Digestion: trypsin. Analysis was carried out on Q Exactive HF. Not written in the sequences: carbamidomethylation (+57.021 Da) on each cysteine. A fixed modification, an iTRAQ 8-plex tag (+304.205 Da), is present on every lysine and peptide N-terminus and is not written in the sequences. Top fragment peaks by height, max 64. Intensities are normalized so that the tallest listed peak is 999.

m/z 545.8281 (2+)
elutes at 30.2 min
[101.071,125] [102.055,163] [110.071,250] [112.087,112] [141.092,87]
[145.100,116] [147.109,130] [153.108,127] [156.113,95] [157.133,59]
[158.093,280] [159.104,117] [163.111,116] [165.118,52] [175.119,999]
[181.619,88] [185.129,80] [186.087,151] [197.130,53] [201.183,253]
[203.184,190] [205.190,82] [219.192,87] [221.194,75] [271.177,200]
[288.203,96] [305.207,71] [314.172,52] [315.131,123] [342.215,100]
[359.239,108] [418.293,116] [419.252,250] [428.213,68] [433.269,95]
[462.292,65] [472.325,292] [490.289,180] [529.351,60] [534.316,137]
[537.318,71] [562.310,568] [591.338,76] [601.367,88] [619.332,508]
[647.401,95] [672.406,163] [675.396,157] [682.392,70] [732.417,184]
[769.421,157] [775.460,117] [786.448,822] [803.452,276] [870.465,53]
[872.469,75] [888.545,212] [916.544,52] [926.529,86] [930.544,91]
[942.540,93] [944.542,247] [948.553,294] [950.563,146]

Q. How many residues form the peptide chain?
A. The peptide is 7 residues long.

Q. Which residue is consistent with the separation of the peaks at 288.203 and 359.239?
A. The step is 71.036; alanine (A) has residue mass 71.037 and matches it.

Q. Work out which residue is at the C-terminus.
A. Arginine, i.e. R.

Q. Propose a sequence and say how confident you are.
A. {"NAEIALR": "very high, 99%"}

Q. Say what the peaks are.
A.
- imm. E, 102.055
- imm. R-NH3, 112.087
- y1-NH3, 158.093
- y1, 175.119
- y2-NH3, 271.177
- y2, 288.203
- internal-AEI, 314.172
- y3-NH3, 342.215
- y3, 359.239
- b1, 419.252
- a2, 462.292
- y4, 472.325
- b2, 490.289
- p-NH3++, 537.318
- a3, 591.338
- y5, 601.367
- b3, 619.332
- y6, 672.406
- b4, 732.417
- a5, 775.460
- b5, 803.452
- a6, 888.545
- b6, 916.544

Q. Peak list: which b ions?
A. b1, b2, b3, b4, b5 and b6.

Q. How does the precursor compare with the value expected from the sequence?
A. Theoretical m/z = 545.8297, thus error = -3.0 ppm.